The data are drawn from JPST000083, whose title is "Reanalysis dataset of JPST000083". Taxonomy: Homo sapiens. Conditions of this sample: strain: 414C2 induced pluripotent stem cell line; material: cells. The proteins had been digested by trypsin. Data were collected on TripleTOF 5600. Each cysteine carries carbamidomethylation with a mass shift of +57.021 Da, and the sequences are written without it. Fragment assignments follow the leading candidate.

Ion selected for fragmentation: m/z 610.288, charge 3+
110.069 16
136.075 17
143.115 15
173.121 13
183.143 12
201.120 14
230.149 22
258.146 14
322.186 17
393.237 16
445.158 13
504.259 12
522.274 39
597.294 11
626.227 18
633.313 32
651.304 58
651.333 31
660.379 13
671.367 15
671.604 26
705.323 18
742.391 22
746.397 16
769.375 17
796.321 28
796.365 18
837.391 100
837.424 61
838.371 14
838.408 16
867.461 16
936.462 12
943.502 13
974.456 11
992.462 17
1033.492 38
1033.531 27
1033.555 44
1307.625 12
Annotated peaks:
322.186 y2 +FR
522.274 y4 +EA
651.304 y5 +E
837.391 y6 +W
936.462 y7 +V
1033.492 y8 +P
796.321 b7
992.462 b9 +PV
504.259 y4-18
974.456 b9-18
136.075 imm(Y)
Best candidate: AVYSTNCPVWEEAFR
Estimated confidence: probable, 90%
PTMs: only the fixed ones; Molecular formula: C82H117N21O25S; Theoretical neutral mass: 1827.8250 Da; Explained intensity: 38%; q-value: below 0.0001; Source protein: Extended synaptotagmin-1 (ESYT1, Q9BSJ8); Location: 516-530